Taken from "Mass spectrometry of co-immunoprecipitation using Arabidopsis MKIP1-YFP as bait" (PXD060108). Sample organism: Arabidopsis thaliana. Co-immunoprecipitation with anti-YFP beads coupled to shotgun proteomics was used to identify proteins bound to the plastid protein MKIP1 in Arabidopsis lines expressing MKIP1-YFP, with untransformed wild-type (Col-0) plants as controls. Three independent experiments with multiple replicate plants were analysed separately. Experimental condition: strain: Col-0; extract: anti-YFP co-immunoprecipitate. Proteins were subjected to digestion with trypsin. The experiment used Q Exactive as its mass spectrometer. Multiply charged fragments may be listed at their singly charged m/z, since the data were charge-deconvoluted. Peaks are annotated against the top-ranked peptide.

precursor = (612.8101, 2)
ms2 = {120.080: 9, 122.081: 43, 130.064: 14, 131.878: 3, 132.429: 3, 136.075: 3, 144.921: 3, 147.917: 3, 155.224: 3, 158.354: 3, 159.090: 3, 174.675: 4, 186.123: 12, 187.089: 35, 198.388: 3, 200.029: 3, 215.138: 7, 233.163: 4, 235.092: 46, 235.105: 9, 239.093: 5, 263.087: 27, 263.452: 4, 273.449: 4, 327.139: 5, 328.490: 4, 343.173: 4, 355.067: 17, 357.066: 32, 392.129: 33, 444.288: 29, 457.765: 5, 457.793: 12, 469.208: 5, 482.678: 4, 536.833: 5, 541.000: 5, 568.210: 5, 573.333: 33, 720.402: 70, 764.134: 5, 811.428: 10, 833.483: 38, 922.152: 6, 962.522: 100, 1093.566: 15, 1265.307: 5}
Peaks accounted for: 120.080 (Imm-F) | 235.092 (a2) | 263.087 (b2) | 392.129 (b3) | 444.288 (y4) | 573.333 (y5) | 720.402 (y6) | 833.483 (y7) | 962.522 (y8) | 1093.566 (y9)
Top hit: MMELFEGLVR
Match confidence: 99%
PTMs: none; Chemical formula: C54H89N13O15S2; Calculated mass: 1223.6043 Da; Intensity explained: 57%; Backbone bonds with an ion: 6 of 9; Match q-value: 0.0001